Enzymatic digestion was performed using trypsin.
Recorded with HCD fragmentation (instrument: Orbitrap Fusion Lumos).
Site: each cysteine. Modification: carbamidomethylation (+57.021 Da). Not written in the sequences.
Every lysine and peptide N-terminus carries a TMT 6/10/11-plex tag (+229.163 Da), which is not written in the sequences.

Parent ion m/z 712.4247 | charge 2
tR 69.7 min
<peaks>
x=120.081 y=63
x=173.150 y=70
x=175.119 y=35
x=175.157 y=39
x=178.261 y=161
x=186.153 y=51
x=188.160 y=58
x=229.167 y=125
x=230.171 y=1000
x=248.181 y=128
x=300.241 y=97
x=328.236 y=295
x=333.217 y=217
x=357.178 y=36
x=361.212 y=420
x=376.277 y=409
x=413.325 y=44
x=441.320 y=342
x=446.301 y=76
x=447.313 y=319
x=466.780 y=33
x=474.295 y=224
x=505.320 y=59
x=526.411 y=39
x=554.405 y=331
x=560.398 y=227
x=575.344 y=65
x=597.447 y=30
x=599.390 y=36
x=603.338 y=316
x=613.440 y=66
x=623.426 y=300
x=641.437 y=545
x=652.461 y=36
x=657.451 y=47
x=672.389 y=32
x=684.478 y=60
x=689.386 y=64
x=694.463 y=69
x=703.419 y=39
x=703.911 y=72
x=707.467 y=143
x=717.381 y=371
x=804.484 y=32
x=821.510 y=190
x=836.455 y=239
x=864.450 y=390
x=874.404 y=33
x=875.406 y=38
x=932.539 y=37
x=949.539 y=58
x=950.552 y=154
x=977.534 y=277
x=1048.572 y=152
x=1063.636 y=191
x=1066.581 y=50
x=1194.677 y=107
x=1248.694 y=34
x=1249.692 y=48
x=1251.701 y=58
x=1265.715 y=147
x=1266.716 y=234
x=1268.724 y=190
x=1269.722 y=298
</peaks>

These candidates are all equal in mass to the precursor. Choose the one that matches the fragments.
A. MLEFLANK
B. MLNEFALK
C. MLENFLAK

It is C, MLENFLAK.

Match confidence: very strong
Assignments: [(230.171, "whole tag"), (361.212, "b1"), (376.277, "y1"), (864.450, "b5"), (717.381, "b4"), (447.313, "y2"), (603.338, "b3"), (977.534, "b6"), (836.455, "a5"), (560.398, "y3"), (474.295, "b2"), (333.217, "a1"), (1063.636, "y7"), (821.510, "y5"), (950.552, "y6"), (1048.572, "b7"), (707.467, "y4"), (446.301, "a2"), (703.911, "prec-NH3^2"), (575.344, "a3"), (689.386, "a4"), (120.081, "Imm-F"), (949.539, "a6"), (703.419, "prec-H2O^2"), (932.539, "y6-H2O"), (357.178, "int(LEN)"), (466.780, "y6-H2O^2"), (804.484, "y5-NH3")]